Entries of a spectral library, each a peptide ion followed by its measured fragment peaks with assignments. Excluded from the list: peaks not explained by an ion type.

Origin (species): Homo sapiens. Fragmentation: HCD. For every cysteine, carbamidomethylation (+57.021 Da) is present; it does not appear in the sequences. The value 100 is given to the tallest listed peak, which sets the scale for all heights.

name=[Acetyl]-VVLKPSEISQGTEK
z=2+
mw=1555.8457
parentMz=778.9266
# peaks
(129.102,29) y1-H2O
(147.112,2) y1
(241.153,52) b2
(242.185,19) int. LK
(314.132,1) int. PSE
(326.241,3) a3
(354.237,8) b3
(427.214,1) int. PSEI
(434.223,2) y4
(538.267,4) y10^2+
(562.283,1) y5
(593.796,1) y11-NH3^2+
(602.312,9) y11^2+
(649.311,8) y6
(658.853,2) y12^2+
(762.396,4) y7
(769.917,2) precursor-H2O^2+
(770.420,3) precursor-NH3^2+
(978.466,5) y9
(1057.514,7) y10-H2O
(1058.501,5) y10-NH3
(1075.521,100) y10
(1203.613,14) y11
(1316.687,4) y12
How sure: 99%

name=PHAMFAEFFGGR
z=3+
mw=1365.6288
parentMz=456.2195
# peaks
(110.072,5) Imm-H
(120.082,100) Imm-F
(158.093,9) y1-NH3
(175.120,15) y1
(201.088,5) int. AE
(207.126,3) a2
(209.104,3) int. HA
(215.115,3) y2-NH3
(218.620,7) y4^2+
(232.142,4) y2
(235.120,22) b2
(272.136,8) y3-NH3
(289.163,57) y3
(292.155,3) y5^2+
(306.158,12) b3
(340.144,2) int. HAM
(409.205,3) a4
(419.205,6) y4-NH3
(436.233,67) y4
(437.195,8) b4
(556.271,7) a5
(583.301,47) y5
(584.267,19) b5
(627.308,5) a6
(655.305,20) b6
(694.333,8) y6-H2O
(712.340,12) y6
(756.349,5) a7
(784.348,24) b7
(931.418,6) b8
How sure: 99%

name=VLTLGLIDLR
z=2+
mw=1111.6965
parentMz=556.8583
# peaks
(143.119,1) int. LG-CO
(158.093,2) y1-NH3
(171.114,1) int. LG
(175.120,12) y1
(185.166,47) a2
(187.145,21) int. LT-CO
(197.130,5) int. LT-H2O
(213.161,18) b2
(215.140,9) int. LT
(229.119,2) int. ID
(254.152,2) int. TLG-H2O
(271.179,6) y2-NH3
(272.163,2) int. TLG
(288.205,100) y2
(296.199,20) b3-H2O
(314.209,11) b3
(386.205,1) y3-NH3
(399.228,1) int. GLID
(403.234,5) y3
(466.304,1) b5-H2O
(516.317,5) y4
(579.390,1) b6-H2O
(629.404,5) y5
(686.425,57) y6
(799.513,20) y7
(882.543,2) y8-H2O
(900.556,32) y8
How sure: 99%